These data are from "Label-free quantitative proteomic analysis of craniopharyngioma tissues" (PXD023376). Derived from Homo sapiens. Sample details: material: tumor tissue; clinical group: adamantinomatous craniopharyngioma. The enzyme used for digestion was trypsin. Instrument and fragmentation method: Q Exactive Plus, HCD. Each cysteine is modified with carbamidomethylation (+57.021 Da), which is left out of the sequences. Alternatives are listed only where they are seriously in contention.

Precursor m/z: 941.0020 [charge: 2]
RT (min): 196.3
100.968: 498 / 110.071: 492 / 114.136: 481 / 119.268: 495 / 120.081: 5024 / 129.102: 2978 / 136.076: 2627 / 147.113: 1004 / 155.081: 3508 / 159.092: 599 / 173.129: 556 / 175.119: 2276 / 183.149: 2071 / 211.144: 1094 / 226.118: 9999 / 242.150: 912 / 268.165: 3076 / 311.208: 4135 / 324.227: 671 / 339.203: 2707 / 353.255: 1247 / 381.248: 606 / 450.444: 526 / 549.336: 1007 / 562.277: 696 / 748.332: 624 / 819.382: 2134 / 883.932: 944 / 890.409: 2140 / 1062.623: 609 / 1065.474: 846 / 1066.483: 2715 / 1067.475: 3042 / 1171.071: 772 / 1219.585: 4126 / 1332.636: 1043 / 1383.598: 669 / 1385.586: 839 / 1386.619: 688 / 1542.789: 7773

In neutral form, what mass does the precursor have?
1879.989 Da, from (m/z − 1.00728) × 2.

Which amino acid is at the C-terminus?
Arginine [R].

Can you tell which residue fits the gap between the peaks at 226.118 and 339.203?
The gap amounts to 113.085; the matching residue is leucine or isoleucine (L/I) at residue mass 113.084.

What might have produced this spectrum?
PGALPLLSELAAADNCLR, 99%

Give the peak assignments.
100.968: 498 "unassigned" / 110.071: 492 "unassigned" / 114.136: 481 "unassigned" / 119.268: 495 "unassigned" / 120.081: 5024 "unassigned" / 129.102: 2978 "unassigned" / 136.076: 2627 "unassigned" / 147.113: 1004 "unassigned" / 155.081: 3508 "b2+" / 159.092: 599 "unassigned" / 173.129: 556 "unassigned" / 175.119: 2276 "y1+" / 183.149: 2071 "int(LP-CO)" / 211.144: 1094 "int(LP)" / 226.118: 9999 "b3+" / 242.150: 912 "int(GAL)" / 268.165: 3076 "unassigned" / 311.208: 4135 "a4+" / 324.227: 671 "int(LPL)" / 339.203: 2707 "b4+" / 353.255: 1247 "unassigned" / 381.248: 606 "unassigned" / 450.444: 526 "unassigned" / 549.336: 1007 "b6+" / 562.277: 696 "y4+" / 748.332: 624 "y6+" / 819.382: 2134 "y7+" / 883.932: 944 "unassigned" / 890.409: 2140 "y8+" / 1062.623: 609 "b11+" / 1065.474: 846 "unassigned" / 1066.483: 2715 "unassigned" / 1067.475: 3042 "unassigned" / 1171.071: 772 "unassigned" / 1219.585: 4126 "y11+" / 1332.636: 1043 "y12+" / 1383.598: 669 "unassigned" / 1385.586: 839 "unassigned" / 1386.619: 688 "unassigned" / 1542.789: 7773 "y14+"

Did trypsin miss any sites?
Count: 0.

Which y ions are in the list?
y1, y4, y6, y7, y8, y11, y12 and y14.

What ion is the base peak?
m/z 226.118 is due to b3+, that is, the first 3 residues (PGA), charge 1+.

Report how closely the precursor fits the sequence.
By calculation the m/z is 940.9986, which means an error of +3.6 ppm.